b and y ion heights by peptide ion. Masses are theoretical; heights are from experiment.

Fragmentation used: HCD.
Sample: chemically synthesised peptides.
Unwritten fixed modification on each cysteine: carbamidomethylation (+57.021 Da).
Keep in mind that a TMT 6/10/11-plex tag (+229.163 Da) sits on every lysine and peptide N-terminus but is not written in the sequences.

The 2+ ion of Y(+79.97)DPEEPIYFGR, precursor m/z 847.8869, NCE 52
175.1190 44 y1
232.1404 16 y2
379.2088 12 y3
473.1999 32 b1
542.2722 7 y4
588.2268 100 b2
655.3562 2 y5
685.2796 8 b3
752.4090 12 y6
814.3221 16 b4
943.3647 8 b5
1107.5470 4 y9

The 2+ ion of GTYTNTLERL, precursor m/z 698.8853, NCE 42
132.1019 5 y1
287.1917 40 b1
288.2030 80 y2
388.2393 50 b2
417.2456 18 y3
530.3297 13 y4
551.3027 74 b3
631.3774 9 y5
633.3380 23 b9^2
652.3503 69 b4
745.4203 12 y6
766.3933 100 b5
846.4680 13 y7
867.4410 72 b6
980.5250 16 b7
1009.5313 10 y8
1109.5676 22 b8
1110.5790 21 y9

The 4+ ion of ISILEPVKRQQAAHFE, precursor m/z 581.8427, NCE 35
148.0604 8 y1
295.1288 34 y2
343.2543 5 b1
430.2863 5 b2
432.1878 4 y3
498.9973 1 b9^3
513.9579 13 y11^3
543.3704 13 b3
584.3696 4 b11^3
608.0487 22 b12^3
631.7277 97 b13^3
656.4544 10 b4
661.3722 1 y15^3
677.4140 100 b14^3
726.4368 1 b15^3
770.4333 5 y11^2
785.4970 14 b5
834.9546 1 y12^2
876.0508 1 b11^2
891.4966 2 y13^2
911.5694 2 b12^2
947.0880 9 b13^2
991.5547 2 y15^2

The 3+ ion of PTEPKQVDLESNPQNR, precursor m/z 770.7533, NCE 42
175.1190 100 y1
289.1619 21 y2
428.2707 48 b2
479.2411 7 y8^2
506.3156 18 b5^2
514.2732 63 y4
557.3132 76 b3
570.3448 15 b6^2
619.8791 9 b7^2
628.3162 11 y5
677.3926 56 b8^2
715.3482 43 y6
844.3907 8 y7
877.4733 8 y13^2
957.4749 63 y8
1072.5018 14 y9
1171.5702 6 y10

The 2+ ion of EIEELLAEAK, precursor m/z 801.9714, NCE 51
359.2128 100 b1
376.2757 11 y1
447.3128 8 y2
472.2969 25 b2
576.3555 2 y3
601.3395 41 b3
647.3926 2 y4
730.3821 32 b4
843.4661 6 b5
956.5502 1 b6

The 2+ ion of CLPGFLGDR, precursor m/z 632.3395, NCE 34
175.1190 100 y1
290.1459 2 y2
347.1674 5 y3
381.2007 2 y7^2
390.2009 74 b1
460.2514 4 y4
503.2849 64 b2
607.3198 2 y5
657.3591 22 b4
664.3413 4 y6
761.3940 57 y7
804.4276 31 b5
874.4781 20 y8
917.5116 13 b6
974.5331 4 b7
1089.5601 25 b8